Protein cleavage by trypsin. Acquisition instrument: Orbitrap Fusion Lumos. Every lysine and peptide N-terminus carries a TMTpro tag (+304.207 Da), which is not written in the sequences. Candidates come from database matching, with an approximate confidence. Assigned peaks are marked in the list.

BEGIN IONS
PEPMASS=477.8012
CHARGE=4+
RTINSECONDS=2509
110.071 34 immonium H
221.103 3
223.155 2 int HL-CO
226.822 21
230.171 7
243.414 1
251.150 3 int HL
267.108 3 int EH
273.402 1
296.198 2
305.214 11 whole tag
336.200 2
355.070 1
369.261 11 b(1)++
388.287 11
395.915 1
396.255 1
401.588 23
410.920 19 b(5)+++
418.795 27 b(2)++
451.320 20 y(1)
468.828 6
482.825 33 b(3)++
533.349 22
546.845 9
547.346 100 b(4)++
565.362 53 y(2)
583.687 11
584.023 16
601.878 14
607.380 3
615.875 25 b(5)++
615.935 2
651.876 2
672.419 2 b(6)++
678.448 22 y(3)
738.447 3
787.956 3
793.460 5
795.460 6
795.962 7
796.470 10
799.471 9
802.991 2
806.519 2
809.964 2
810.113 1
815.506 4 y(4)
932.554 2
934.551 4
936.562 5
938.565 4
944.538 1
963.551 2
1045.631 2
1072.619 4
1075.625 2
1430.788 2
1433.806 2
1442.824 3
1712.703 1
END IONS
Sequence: KVQEHLNK
Match confidence: confident
Formula: C67[13C]21H149N17[15N]6O22; Calculated monoisotopic mass: 1907.1774 Da; Precursor error: -0.9 ppm; Intensity explained: 61%; Bonds covered: 7 of 7; Neutral mass: 1907.176 Da; Residues whose order the peaks leave open: none